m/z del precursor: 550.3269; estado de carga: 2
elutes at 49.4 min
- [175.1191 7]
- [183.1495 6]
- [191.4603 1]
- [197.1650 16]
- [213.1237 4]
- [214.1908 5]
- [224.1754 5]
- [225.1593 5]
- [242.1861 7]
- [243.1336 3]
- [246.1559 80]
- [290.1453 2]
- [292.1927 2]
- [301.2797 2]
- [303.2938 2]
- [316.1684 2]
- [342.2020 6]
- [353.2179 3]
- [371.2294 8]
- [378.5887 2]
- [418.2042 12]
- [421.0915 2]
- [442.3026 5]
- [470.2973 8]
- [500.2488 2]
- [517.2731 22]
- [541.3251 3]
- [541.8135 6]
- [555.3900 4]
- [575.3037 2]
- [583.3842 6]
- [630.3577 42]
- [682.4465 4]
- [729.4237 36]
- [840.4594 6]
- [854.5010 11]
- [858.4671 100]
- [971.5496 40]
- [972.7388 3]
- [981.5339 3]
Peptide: KIEVIVGDAR
Chance of being right: 99%
Matched intensity: 90%
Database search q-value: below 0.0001
From protein: O-methyltransferase (omt, O67476)
Residues: 111-120
Protein's organism: Aquifex aeolicus
Precursor neutral mass: 1098.639 Da
Order not fixed by the main ion series: G7-D8
Ion assignments: y1 (175.1191), a2 (214.1908), b2-H2O (224.1754), b2-NH3 (225.1593), b2 (242.1861), internal IE (243.1336), y2 (246.1559), b5(2+) (292.1927), internal IEV (342.2020), b3-H2O (353.2179), b3 (371.2294), y4 (418.2042), a4 (442.3026), b4 (470.2973), y5-NH3 (500.2488), y5 (517.2731), p-H2O(2+) (541.3251), p-NH3(2+) (541.8135), a5 (555.3900), b5 (583.3842), y6 (630.3577), b6 (682.4465), y7 (729.4237), y8-H2O (840.4594), b8 (854.5010), y8 (858.4671), y9 (971.5496)

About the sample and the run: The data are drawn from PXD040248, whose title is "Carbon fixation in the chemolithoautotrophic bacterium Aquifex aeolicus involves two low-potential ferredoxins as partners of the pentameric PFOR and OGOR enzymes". Sample: Aquifex aeolicus. Experimental condition: strain: VF5; material: cells; medium: SME mineral medium with H2/CO2 and thiosulfate; time: late exponential phase; extract: soluble fraction. Digestion was done with trypsin. Fragmentation: HCD; instrument: Q Exactive.